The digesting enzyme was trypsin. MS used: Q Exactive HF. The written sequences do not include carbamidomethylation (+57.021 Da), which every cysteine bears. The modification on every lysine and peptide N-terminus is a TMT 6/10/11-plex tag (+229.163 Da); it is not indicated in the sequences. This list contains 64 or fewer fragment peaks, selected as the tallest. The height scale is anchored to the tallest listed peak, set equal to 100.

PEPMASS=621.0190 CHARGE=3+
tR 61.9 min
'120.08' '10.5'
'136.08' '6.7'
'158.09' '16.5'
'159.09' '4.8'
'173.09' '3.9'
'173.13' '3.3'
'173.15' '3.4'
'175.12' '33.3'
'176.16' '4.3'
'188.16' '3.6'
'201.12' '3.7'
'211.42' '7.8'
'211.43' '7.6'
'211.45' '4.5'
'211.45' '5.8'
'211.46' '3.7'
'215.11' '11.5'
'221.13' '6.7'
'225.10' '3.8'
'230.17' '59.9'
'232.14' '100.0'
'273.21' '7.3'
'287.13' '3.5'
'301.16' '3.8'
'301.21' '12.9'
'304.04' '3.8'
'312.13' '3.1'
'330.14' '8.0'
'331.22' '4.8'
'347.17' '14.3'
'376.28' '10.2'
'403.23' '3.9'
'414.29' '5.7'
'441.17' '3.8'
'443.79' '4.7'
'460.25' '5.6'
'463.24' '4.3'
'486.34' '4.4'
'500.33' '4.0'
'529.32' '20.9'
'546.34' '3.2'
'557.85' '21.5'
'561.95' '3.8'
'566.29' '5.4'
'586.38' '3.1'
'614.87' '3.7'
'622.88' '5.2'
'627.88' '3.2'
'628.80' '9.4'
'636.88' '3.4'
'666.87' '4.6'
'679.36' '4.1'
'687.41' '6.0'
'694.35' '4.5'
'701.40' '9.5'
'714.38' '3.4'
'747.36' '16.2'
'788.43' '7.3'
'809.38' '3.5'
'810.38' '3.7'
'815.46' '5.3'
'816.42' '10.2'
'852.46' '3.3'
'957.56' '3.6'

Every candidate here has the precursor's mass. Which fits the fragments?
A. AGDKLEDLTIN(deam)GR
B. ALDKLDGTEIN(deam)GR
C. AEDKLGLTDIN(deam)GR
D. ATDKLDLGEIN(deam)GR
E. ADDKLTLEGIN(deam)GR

ALDKLDGTEIN(deam)GR, labeled B.

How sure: 99%
Peaks accounted for: 175.12: y1; 232.14: y2; 347.17: y3; 460.25: y4; 747.36: y7; 666.87: y10^2; 301.21: b1; 414.29: b2; 529.32: b3; 443.79: b4^2; 500.33: b5^2; 557.85: b6^2; 636.88: b8^2; 701.40: b9^2; 815.46: b11^2; 158.09: y1-17; 215.11: y2-17; 330.14: y3-17; 627.88: b8-18^2; 273.21: a1; 586.38: internal LDK; 230.17: whole tag